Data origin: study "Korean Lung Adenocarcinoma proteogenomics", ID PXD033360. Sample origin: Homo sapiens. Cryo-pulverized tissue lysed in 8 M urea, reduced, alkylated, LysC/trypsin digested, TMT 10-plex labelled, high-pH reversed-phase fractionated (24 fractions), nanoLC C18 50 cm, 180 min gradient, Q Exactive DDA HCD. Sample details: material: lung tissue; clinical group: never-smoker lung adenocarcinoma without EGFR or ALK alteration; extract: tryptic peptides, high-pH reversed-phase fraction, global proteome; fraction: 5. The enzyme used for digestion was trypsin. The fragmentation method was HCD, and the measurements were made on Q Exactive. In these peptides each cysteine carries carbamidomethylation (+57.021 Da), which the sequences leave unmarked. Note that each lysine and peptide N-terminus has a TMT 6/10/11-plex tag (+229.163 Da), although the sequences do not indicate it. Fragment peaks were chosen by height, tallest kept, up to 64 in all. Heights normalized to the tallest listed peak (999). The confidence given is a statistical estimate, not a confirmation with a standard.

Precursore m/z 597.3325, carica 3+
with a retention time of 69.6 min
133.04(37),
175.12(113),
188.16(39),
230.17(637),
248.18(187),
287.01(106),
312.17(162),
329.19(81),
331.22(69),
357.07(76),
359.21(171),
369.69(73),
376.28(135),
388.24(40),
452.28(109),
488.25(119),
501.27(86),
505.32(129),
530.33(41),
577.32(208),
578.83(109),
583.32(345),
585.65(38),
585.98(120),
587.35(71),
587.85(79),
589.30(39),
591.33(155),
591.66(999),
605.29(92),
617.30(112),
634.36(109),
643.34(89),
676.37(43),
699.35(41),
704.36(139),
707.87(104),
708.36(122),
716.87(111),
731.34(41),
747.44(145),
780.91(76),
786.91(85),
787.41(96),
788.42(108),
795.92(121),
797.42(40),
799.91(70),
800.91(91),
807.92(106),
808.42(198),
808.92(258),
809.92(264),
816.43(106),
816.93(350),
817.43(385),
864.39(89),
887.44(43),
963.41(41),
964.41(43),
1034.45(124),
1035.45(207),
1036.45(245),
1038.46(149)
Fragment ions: {"376.28": "y_1 +K", "505.32": "y_2 +E", "634.36": "y_3 +E", "747.44": "y_4 +L", "452.28": "y_5(2+) +R", "530.33": "y_6(2+) +R", "587.35": "y_7(2+) +N", "359.21": "b_1 +E", "488.25": "b_2 +E", "617.30": "b_3 +E", "731.34": "b_4 +N", "887.44": "b_5 +R", "643.34": "b_8(2+) +RLE", "578.83": "y_7-NH3(2+)", "699.35": "b_9-NH3(2+)", "331.22": "a_1", "589.30": "a_3", "591.33": "p-H2O(3+)", "591.66": "p-NH3(3+)", "230.17": "intact tag", "587.85": "y_7(2+) iso1"}
What it could be:
  EEENRRLEEK - firm
Chemical formula: C69[13C]8H130N20[15N]2O26; Monoisotopic mass: 1788.9736 Da; Precursor error: +1.2 ppm; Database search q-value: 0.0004; Source protein: Drebrin-like protein (DBNL, Q9UJU6); Precursor neutral mass: 1788.976 Da